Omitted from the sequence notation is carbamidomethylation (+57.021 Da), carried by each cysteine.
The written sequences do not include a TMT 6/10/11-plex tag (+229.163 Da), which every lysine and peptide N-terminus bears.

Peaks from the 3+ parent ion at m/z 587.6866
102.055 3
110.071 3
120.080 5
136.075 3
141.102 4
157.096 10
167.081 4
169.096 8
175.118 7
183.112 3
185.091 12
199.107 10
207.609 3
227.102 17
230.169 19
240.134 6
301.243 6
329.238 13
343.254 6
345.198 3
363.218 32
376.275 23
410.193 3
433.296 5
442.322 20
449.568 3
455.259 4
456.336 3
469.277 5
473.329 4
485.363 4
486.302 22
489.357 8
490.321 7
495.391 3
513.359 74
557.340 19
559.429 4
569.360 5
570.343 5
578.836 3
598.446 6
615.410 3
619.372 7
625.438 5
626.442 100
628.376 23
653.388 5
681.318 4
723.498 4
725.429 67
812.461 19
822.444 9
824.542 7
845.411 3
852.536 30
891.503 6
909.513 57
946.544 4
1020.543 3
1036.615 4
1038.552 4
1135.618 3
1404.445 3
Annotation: 626.44 b4 | 513.36 b3 | 725.43 y7 | 909.51 y9 | 363.22 y7 2+ | 852.54 b6 | 628.38 y6 | 486.30 y4 | 442.32 b2 | 557.34 y5 | 230.17 whole tag | 812.46 y8 | 227.10 int(PE) | 329.24 b1 | 185.09 int(PS) | 199.11 int(PT) | 157.10 int(PS-CO) | 169.10 int(PA) | 175.12 y1 | 824.54 a6 | 598.45 a4 | 240.13 int(PAA) | 891.50 y9-H2O | 301.24 a1 | 469.28 y4-NH3 | 485.36 a3 | 723.50 b5 | 1036.62 b8 | 141.10 int(PA-CO) | 1038.55 y10 | 455.26 y9 2+ | 167.08 int(PS-H2O) | 1020.54 y10-H2O | 102.06 imm(E)
Candidate peptides:
- VLALPEPSPAAPTLR | 0.99
Modifications: only the fixed ones
Formula: C78[13C]4H138N19[15N]O22
Error: -1.1 ppm
Explained intensity: 81%
Cleavages seen: 12 of 14
Organism: Felis catus
Order not shown by the fragments: P12-L14

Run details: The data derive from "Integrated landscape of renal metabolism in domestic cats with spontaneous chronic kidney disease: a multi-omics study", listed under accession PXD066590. Sampled organism(s): Felis catus. Recorded for this sample: material: kidney cortex. Digest: trypsin. What were the spectra measured on? Orbitrap Fusion Lumos.